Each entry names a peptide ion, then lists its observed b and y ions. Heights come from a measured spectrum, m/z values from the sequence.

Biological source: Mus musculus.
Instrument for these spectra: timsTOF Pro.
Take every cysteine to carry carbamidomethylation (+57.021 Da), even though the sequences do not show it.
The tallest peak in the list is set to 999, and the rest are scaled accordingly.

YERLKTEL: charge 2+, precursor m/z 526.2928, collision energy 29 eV
362.192	334	y3
449.214	373	b3
490.287	179	y4
562.298	435	b4
603.371	194	y5
690.393	999	b5
759.472	245	y6
791.441	665	b6
888.515	501	y7
920.484	513	b7

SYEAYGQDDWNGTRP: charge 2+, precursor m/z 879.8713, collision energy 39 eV
380.145	818	b3
430.241	829	y4
451.182	988	b4
544.284	738	y5
614.246	999	b5
671.267	420	b6
730.363	465	y6
799.326	227	b7
845.390	545	y7
914.353	601	b8
960.417	636	y8
1029.380	693	b9
1088.476	216	y9

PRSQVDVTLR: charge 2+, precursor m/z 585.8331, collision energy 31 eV
341.193	195	b3
389.251	547	y3
469.252	394	b4
488.319	999	y4
568.320	289	b5
603.346	363	y5
683.347	452	b6
702.414	110	y6
782.416	105	b7
830.473	231	y7
883.463	363	b8
917.505	95	y8
996.547	321	b9

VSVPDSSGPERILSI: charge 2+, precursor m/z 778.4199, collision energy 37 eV
826.394	777	b9
827.499	999	y7
884.520	185	y8
971.552	814	y9
1058.584	204	y10

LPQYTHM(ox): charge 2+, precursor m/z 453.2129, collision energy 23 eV
303.112	528	y2
404.160	584	y3
502.266	471	b4
567.223	594	y4
695.282	914	y5
740.373	424	b6
792.334	999	y6

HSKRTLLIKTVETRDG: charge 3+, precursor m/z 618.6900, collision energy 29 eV
475.301	834	b8 2+
539.348	999	b9 2+
566.322	200	y10 2+
577.258	400	y5
589.872	496	b10 2+
676.326	172	y6
777.374	234	y7
815.486	317	y14 2+
836.510	172	b7
859.002	510	y15 2+
905.469	124	y8
949.594	455	b8
1018.553	338	y9

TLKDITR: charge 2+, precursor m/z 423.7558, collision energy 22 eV
389.251	477	y3
458.261	56	b4
504.278	460	y4
632.373	999	y5
745.457	236	y6

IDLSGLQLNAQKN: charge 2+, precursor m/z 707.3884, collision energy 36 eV
342.202	686	b3
389.214	420	y3
429.234	297	b4
460.251	404	y4
486.256	808	b5
574.294	435	y5
599.340	297	b6
687.378	694	y6
727.398	534	b7
815.437	427	y7
840.483	282	b8
928.521	183	y8
985.543	366	y9
1025.563	175	b10
1072.575	999	y10

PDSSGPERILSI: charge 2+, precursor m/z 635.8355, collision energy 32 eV
300.119	381	b3
332.218	133	y3
387.151	260	b4
444.173	176	b5
445.302	91	y4
541.225	14	b6
601.403	183	y5
670.268	148	b7
730.446	63	y6
826.369	164	b8
827.499	660	y7
884.520	999	y8
939.453	331	b9
971.552	565	y9
1052.537	412	b10
1058.584	943	y10

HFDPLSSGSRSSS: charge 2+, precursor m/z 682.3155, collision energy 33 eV
400.162	525	b3
610.298	398	b5
697.330	76	b6
754.333	559	y8
867.417	542	y9
964.469	999	y10
1079.496	533	y11

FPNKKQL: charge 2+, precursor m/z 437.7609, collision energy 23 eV
388.255	469	y3
487.266	326	b4
516.350	877	y4
615.361	809	b5
630.393	992	y5
727.446	999	y6
743.420	231	b6

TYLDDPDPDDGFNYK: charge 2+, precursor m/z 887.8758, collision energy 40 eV
310.176	197	y2
378.202	417	b3
424.219	289	y3
493.229	485	b4
571.287	165	y4
608.256	999	b5
628.309	217	y5
705.309	148	b6
743.336	212	y6
820.336	249	b7
858.363	63	y7
917.389	12	b8
955.416	742	y8
1032.416	59	b9
1070.443	257	y9

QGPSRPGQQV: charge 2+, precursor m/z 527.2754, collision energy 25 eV
374.203	120	y3
526.273	299	b5
528.278	999	y5
623.326	317	b6
680.347	467	b7
684.379	155	y6
771.411	275	y7
808.406	539	b8
868.464	269	y8
925.485	389	y9
936.465	293	b9